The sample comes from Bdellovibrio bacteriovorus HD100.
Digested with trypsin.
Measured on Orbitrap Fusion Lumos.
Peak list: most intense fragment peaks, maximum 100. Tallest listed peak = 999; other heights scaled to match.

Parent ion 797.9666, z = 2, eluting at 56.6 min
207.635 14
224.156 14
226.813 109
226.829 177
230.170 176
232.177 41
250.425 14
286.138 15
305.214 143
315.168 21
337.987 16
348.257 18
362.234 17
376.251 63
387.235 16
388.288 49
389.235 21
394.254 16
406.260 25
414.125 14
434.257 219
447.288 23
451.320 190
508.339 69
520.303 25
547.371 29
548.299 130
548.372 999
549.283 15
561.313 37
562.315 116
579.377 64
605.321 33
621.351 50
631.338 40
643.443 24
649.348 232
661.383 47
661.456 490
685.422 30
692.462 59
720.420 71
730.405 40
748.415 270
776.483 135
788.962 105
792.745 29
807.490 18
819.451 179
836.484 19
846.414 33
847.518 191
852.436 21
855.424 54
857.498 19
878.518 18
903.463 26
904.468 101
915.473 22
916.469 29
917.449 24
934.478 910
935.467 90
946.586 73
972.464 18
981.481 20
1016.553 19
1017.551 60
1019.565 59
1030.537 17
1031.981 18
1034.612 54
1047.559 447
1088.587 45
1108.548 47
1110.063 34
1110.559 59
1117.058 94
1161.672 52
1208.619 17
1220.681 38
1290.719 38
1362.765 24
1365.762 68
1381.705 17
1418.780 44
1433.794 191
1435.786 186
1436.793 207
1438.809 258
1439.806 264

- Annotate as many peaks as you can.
  451.320 (y1), 548.372 (y2), 661.456 (y3), 776.483 (y4), 847.518 (y5), 946.586 (y6), 1161.672 (y8), 434.257 (b1), 548.299 (b2), 649.348 (b3), 748.415 (b4), 819.451 (b5), 934.478 (b6), 1047.559 (b7), 643.443 (y3-H2O), 631.338 (b3-H2O), 730.405 (b4-H2O), 916.469 (b6-H2O), 917.449 (b6-NH3), 1030.537 (b7-NH3), 406.260 (a1), 520.303 (a2), 621.351 (a3), 720.420 (a4), 1019.565 (a7), 788.962 (parent-H2O^2), 286.138 (internal-VAD), 315.168 (internal-NTV), 305.214 (intact tag)

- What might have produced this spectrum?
  (tmtpro)-ENTVADLPK(tmtpro)
Estimated probability: 99%
Likely also present: (tmtpro)-AADVGADIAGK(tmtpro), charge 2, m/z 798.47; its peaks: 447.288 (b2), 508.339 (y2), 562.315 (b3), 579.377 (y3), 661.383 (b4), 692.462 (y4), 807.490 (y5), 904.468 (b7), 1017.551 (b8), 1034.612 (y8), 1088.587 (b9), 1220.681 (y10)